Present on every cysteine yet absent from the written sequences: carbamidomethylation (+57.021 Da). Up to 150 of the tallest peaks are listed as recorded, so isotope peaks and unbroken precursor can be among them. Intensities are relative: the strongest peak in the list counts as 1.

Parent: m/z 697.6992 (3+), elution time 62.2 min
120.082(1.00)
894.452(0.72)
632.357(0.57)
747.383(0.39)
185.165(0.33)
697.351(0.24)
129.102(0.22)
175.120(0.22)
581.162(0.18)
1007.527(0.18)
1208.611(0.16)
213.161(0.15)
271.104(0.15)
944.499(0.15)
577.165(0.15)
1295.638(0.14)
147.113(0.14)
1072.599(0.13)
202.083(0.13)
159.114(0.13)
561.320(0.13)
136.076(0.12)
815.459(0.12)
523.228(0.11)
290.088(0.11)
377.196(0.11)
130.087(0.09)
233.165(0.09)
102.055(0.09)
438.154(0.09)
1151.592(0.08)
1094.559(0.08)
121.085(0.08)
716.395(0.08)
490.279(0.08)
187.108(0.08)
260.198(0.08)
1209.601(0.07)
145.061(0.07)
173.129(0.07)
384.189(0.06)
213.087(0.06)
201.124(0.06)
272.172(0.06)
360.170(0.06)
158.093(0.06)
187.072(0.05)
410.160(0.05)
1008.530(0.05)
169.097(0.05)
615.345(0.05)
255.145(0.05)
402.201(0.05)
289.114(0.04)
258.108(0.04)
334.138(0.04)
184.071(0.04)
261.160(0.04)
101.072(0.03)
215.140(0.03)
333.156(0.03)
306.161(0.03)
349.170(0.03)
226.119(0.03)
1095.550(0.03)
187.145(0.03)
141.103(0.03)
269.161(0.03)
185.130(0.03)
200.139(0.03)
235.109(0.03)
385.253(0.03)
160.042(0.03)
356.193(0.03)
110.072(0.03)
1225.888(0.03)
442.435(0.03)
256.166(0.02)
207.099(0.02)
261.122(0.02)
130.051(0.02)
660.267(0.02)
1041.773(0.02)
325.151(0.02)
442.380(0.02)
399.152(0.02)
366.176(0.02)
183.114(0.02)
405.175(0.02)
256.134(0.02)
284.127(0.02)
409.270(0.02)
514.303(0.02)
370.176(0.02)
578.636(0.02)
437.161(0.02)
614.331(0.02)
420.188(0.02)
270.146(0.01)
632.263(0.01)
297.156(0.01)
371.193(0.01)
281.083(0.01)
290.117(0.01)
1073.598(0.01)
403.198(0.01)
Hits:
#1 VIFPDADNFKEVTTELPR: 99%
Mods: none | Mass error: +3.5 ppm | Bond coverage: 10 of 17 | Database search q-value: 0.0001 | Source protein: Electron transport complex, RnfABCDGE type, G subunit (rnfG, A0A0B7GRV7) | Protein positions: 47-64 | Order not shown by the fragments: V1-I2, F3-F9
Peak assignments:
- 175.120: y1 +R
- 272.172: y2 +P
- 385.253: y3 +L
- 514.303: y4 +E
- 615.345: y5 +T
- 716.395: y6 +T
- 815.459: y7 +V
- 944.499: y8 +E
- 1072.599: y9 +K
- 213.161: b2 +VI
- 158.093: y1-NH3
- 255.145: y2-NH3
- 185.165: a2
- 284.127: int(PDA)
- 399.152: int(PDAD)
- 660.267: int(PDADNF)
- 102.055: imm(E)
- 120.082: imm(F)
- 121.085: imm(F) 13C
- 1073.598: y9 13C
Apparently also in the isolation window: VSGGSLFDAAIAMR, charge 2, m/z 697.86; its peaks: b2 187.108, y2 306.161, y3 377.196, y4 490.279, y5 561.320, y6 632.357, y7 747.383, y8 894.452, y10 1094.559, y11 1151.592, y12 1208.611, y13 1295.638

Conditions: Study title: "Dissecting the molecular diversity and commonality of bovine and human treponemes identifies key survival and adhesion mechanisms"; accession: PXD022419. The sample: material: cell pellet. The sample was digested using trypsin. Spectrometer: Q Exactive.